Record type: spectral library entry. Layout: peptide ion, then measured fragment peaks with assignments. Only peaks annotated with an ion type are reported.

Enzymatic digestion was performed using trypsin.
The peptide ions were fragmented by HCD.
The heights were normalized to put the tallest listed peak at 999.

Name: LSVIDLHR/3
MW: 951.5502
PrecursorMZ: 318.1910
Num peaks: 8
72.082 172 immonium V
86.097 999 immonium L/I
110.072 57 immonium H
175.119 147 y1
312.179 42 y2
425.262 196 y3
540.291 207 y4
653.373 72 y5
ID confidence: firm, 99%

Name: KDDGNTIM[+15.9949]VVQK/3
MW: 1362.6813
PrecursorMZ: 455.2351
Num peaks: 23
101.071 144 immonium Q
129.103 796 y1-H2O
130.086 321 y1-NH3
147.113 169 y1
219.116 480 int. M[+15.9949]V-CO
228.133 377 int. VQ
244.130 111 b2
247.111 459 int. M[+15.9949]V
257.161 502 y2-H2O
258.145 695 y2-NH3
275.171 504 y2
346.180 548 int. M[+15.9949]VV
359.159 93 b3
374.240 731 y3
416.175 133 b4
473.306 323 y4
513.196 376 b5-NH3
530.217 307 b5
556.349 852 y5-CH4SO
613.260 744 b6-H2O
614.245 593 b6-NH3
620.344 999 y5
631.273 793 b6
ID confidence: firm, 99%